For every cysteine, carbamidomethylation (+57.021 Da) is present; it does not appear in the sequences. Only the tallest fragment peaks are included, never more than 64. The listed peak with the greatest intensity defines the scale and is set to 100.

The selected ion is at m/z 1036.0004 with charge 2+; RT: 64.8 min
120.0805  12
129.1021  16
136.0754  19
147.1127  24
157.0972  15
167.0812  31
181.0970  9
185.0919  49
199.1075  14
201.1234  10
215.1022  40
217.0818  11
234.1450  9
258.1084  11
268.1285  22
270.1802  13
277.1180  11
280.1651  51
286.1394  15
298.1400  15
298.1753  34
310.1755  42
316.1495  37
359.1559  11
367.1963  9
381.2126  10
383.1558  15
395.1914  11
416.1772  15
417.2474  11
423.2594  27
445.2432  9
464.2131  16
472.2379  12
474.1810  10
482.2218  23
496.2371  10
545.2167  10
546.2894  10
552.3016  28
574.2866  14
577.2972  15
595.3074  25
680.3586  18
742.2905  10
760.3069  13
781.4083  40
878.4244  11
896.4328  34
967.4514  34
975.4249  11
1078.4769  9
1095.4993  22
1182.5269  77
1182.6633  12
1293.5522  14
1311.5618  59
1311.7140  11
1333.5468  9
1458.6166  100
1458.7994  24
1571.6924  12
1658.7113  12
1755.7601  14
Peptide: VDTPSIFESQADTQELYK, probability 99%
Modified residues: none | Formula: C91H139N21O34 | Theoretical neutral mass: 2069.9793 Da | Protein's organism: Homo sapiens
Assigned peaks: 120.0805 imm(F), 129.1021 y1-H2O, 136.0754 imm(Y), 147.1127 y1, 215.1022 b2, 268.1285 int. TPS-H2O, 280.1651 int. PSI-H2O, 286.1394 int. TPS, 298.1400 b3-H2O, 298.1753 int. PSI, 310.1755 y2, 316.1495 b3, 359.1559 int. TQE, 395.1914 b4-H2O, 416.1772 int. ESQA, 423.2594 y3, 445.2432 int. PSIF, 472.2379 int. TQEL, 474.1810 int. DTQE, 482.2218 b5-H2O, 552.3016 y4, 574.2866 int. PSIFE, 595.3074 b6-H2O, 680.3586 y5, 781.4083 y6, 878.4244 y15^2, 896.4328 y7

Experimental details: The sample under study is from Homo sapiens. The sample: clinical group: histologically normal; time: adult; material: CD8+ T cells; extract: basic reversed-phase peptide fractionation; method: basic reversed-phase fractionation, LTQ Orbitrap Elite; fraction: 07. Fragmentation mode: HCD.